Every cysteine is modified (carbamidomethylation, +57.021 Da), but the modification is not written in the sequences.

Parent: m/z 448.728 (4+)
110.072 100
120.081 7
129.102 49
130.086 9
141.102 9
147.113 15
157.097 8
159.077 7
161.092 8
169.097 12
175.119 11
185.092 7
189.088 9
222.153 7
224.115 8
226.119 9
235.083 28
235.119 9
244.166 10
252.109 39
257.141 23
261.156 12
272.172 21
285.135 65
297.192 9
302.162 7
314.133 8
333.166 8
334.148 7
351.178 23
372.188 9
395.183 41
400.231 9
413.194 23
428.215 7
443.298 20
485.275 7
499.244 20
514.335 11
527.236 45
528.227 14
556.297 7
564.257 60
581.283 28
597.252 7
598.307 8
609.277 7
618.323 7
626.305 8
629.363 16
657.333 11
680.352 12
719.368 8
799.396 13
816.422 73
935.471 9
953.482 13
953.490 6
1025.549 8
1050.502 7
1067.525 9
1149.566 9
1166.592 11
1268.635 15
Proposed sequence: HFQNVVNHPTTQQNK, probability 99%
Modifications: none; Formula: C77H118N26O24; Theoretical neutral mass: 1790.8812 Da; Bonds covered: 11 of 14; Protein: SFRICE_014130 (LOC118280960, A0A2H1WE80); Taxon: Spodoptera frugiperda; Observed mass: 1790.883 Da; Residues the ladder does not order: H1-F2, T11-Q13
Marked peaks:
mz,ion
110.07,imm H
816.42,y7
285.14,b2
129.10,y1-H2O
527.24,b4
395.18,b3-H2O
252.11,internal NH
257.14,a2
413.19,b3
351.18,internal VNH
499.24,a4
147.11,y1
953.48,y8
799.40,y7-NH3
261.16,y2
1166.59,y10
130.09,y1-NH3
372.19,y3-NH3
935.47,y8-H2O
235.12,internal HP
1149.57,y10-NH3
1067.53,y9
626.31,b5
719.37,y6
598.31,a5
224.12,internal NH-CO
618.32,y5
120.08,imm F
1050.50,y9-NH3
609.28,b5-NH3
428.22,internal PTTQ

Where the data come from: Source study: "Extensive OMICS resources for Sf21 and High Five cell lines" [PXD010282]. The study's record names Spodoptera frugiperda and Trichoplusia ni. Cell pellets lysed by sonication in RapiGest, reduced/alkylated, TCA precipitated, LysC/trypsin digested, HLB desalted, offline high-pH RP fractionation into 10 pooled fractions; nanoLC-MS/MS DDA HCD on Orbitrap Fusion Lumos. Digestion enzyme: trypsin. Note that fragments of known charge are reported as if singly charged.